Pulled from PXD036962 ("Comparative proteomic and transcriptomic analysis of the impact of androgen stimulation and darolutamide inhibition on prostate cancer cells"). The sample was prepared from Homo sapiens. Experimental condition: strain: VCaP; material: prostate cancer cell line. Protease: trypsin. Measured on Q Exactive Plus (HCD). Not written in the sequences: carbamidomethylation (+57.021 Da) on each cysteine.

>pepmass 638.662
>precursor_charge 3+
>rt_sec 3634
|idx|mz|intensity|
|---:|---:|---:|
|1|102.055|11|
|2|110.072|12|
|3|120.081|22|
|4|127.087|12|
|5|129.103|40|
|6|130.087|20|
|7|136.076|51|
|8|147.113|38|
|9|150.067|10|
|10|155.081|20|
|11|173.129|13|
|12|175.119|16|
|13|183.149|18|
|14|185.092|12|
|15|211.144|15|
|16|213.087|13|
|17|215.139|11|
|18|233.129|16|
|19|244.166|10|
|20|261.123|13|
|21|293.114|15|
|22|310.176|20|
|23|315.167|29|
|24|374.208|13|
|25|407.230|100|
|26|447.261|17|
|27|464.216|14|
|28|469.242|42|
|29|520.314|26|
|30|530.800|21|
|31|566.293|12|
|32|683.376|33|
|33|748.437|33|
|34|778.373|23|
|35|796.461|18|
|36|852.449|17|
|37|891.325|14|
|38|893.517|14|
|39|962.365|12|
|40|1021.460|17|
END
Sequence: KGEPGPPDADGPLYLPYK
Chance of being right: 99%
Chemical formula: C89H132N20O27
Theoretical neutral mass: 1912.9571 Da
Explained intensity: 76%
Bonds covered: 11 of 17
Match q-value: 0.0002
Fragment assignments:
immonium E: 102.055
int PG-CO: 127.087
y1-H2O: 129.103
y1-NH3: 130.087
immonium Y: 136.076
y1: 147.113
int PG: 155.081
int PL-CO: 183.149
int PD-CO: 185.092
int PL: 211.144
int PD: 213.087
int PY-CO: 233.129
int PY: 261.123
y2: 310.176
b3: 315.167
int PLY: 374.208
y3: 407.230
y7++: 447.261
int PGPPD: 464.216
b5: 469.242
y4: 520.314
b6: 566.293
y5: 683.376
b8: 778.373
y6: 796.461
y7: 893.517
b11: 1021.460